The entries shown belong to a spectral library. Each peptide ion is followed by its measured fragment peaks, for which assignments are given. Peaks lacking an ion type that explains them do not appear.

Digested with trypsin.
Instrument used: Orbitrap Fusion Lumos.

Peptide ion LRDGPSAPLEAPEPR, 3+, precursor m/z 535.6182
BEGIN PEAKS
[698.349, 1000] = y6+
[697.362, 809] = b7+
[498.267, 596] = y4+
[669.364, 542] = a7+
[569.306, 541] = y5+
[272.171, 375] = y2+
[811.426, 266] = y7+
[183.149, 250] = int PL-CO
[908.490, 225] = y8+
[211.144, 154] = int PL
[340.185, 143] = b7-H2O++
[907.482, 142] = b9+
[626.324, 131] = b6+
[249.638, 118] = y4++
[397.713, 109] = b8++
[388.710, 72] = b8-H2O++
[102.054, 55] = imm E
END PEAKS
Confidence in the match: confident

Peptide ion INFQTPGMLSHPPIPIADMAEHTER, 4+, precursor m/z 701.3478
BEGIN PEAKS
[1576.777, 1000] = y14+
[2199.068, 744] = y20+
[1269.591, 656] = y11+
[1059.453, 344] = y9+
[228.134, 334] = b2+
[542.275, 274] = y4+
[120.080, 177] = imm F
[623.298, 151] = int PGMLSH
[175.119, 144] = y1+
[211.108, 115] = b2-NH3+
[957.473, 113] = y17++
[988.417, 103] = y8+
[671.314, 93] = y5+
[742.362, 92] = y6+
[110.071, 89] = imm H
[375.204, 82] = b3+
[286.154, 81] = y2-H2O+
[1150.582, 81] = y21++
[308.196, 77] = int PPI
[1479.731, 70] = y13+
[605.288, 69] = b11-NH3++
[526.266, 60] = y14+++
[377.184, 60] = int FQT
[390.177, 59] = int NFQ
[405.205, 57] = y3+
END PEAKS
Confidence in the match: confident

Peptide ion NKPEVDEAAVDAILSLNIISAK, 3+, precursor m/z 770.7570
BEGIN PEAKS
[954.450, 1000] = b9+
[958.591, 948] = y9+
[845.508, 937] = y8+
[883.415, 616] = b8+
[1168.543, 421] = b11+
[305.182, 411] = y3+
[758.475, 375] = y7+
[812.371, 256] = b7+
[645.391, 250] = y6+
[1239.576, 249] = b12+
[1071.679, 228] = y10+
[418.268, 199] = y4+
[428.253, 188] = int LSLN
[129.102, 171] = y1-H2O+
[1053.519, 155] = b10+
[243.145, 129] = b2+
[215.102, 127] = int VD
[228.134, 126] = int LN
[286.139, 120] = int AVD
[620.297, 120] = b12++
[441.197, 113] = int PEVD
[226.118, 111] = b2-NH3+
[315.166, 106] = int SLN
[568.310, 106] = b5+
[147.113, 75] = y1+
[1257.737, 72] = y12+
[218.150, 68] = y2+
[201.123, 65] = y2-NH3+
[531.348, 61] = y5+
[1352.671, 57] = b13+
[357.175, 55] = int AAVD
[570.241, 50] = int PEVDE
[683.341, 49] = b6+
[341.218, 48] = int LNI
[200.139, 44] = y2-H2O+
[513.337, 44] = y5-H2O+
[940.570, 40] = y9-H2O+
[130.086, 39] = y1-NH3+
[371.227, 38] = y7-NH3++
[406.696, 36] = b7++
END PEAKS
Confidence in the match: confident

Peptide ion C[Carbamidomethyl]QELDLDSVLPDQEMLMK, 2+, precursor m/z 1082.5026
BEGIN PEAKS
[991.456, 1000] = y8+
[418.138, 817] = b3+
[289.095, 622] = b2+
[1104.537, 469] = y9+
[714.315, 380] = int PDQEML
[601.229, 354] = int PDQEM
[470.189, 331] = int PDQE
[522.277, 251] = y4+
[779.376, 233] = y6+
[341.145, 216] = int PDQ
[646.246, 205] = b5+
[133.043, 195] = a1+
[272.072, 187] = b2-NH3+
[401.112, 185] = b3-NH3+
[629.225, 173] = b5-NH3+
[1405.673, 148] = y12+
[531.218, 138] = b4+
[762.358, 130] = y6-NH3+
[1290.660, 130] = y11+
[391.238, 130] = y3+
[278.153, 129] = y2+
[1203.612, 121] = y10+
[628.241, 102] = b5-H2O+
[514.201, 97] = b4-NH3+
[502.236, 87] = int QEML
[147.113, 85] = y1+
[358.163, 83] = int ELD
[258.109, 81] = int QE
END PEAKS
Confidence in the match: confident

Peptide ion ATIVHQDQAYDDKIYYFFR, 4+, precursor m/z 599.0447
BEGIN PEAKS
[795.380, 1000] = y5+
[908.465, 522] = y6+
[2008.918, 471] = y15+
[632.316, 371] = y4+
[136.076, 199] = imm Y
[1151.584, 193] = y8+
[145.097, 188] = a2+
[1854.837, 188] = y14-NH3+
[1429.673, 160] = y10+
[1871.852, 145] = y14+
[1500.715, 142] = y11+
[1036.559, 139] = y7+
[173.092, 137] = b2+
[469.255, 131] = y3+
[120.081, 129] = imm F
[1266.611, 111] = y9+
[110.071, 103] = imm H
[237.134, 85] = int VH
[244.129, 83] = int DK
[1744.802, 77] = b15-NH3+
[268.164, 63] = b3-H2O+
[2221.071, 58] = y17+
[175.119, 58] = y1+
[266.123, 55] = int HQ
[381.149, 51] = int HQD
[765.389, 46] = b7+
[322.186, 45] = y2+
[350.217, 44] = int IVH
[633.806, 40] = y9++
END PEAKS
Confidence in the match: confident

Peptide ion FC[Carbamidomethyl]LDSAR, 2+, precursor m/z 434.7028
BEGIN PEAKS
[120.081, 1000] = imm F
[561.298, 825] = y5+
[721.328, 553] = y6+
[333.187, 498] = y3+
[175.119, 443] = y1+
[448.214, 384] = y4+
[308.106, 127] = b2+
[158.092, 86] = y1-NH3+
[280.110, 59] = a2+
[133.042, 48] = imm C(cam)
[431.190, 43] = y4-NH3+
END PEAKS
Confidence in the match: confident